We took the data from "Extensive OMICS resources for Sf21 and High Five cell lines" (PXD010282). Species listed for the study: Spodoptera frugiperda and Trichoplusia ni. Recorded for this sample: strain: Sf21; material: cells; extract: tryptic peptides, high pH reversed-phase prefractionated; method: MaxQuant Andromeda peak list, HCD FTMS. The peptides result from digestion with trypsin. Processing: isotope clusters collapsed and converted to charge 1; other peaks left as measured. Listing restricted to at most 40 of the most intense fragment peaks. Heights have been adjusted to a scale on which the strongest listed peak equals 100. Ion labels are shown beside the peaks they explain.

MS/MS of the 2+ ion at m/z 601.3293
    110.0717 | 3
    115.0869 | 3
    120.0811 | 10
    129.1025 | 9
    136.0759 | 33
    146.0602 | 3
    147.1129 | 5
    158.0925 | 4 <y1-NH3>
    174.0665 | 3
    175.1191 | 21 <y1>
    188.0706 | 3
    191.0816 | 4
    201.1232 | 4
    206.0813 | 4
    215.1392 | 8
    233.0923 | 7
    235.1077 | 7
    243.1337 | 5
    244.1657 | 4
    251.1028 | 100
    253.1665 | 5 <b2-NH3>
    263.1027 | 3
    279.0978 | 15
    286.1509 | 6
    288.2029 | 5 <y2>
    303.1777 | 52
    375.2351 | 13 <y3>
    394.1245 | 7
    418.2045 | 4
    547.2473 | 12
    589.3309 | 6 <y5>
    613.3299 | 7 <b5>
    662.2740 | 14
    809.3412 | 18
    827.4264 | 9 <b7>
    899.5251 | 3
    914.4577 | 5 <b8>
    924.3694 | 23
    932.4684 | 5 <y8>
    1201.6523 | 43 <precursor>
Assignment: IRDLDVDSIR
Posterior probability: 0.99
Formula: C50H88N16O18; Mass error: -1.8 ppm; Bonds covered: 5 of 9; Observed mass: 1200.644 Da; Order not fixed by the main ion series: I1-R2, D3-D5, V6-D7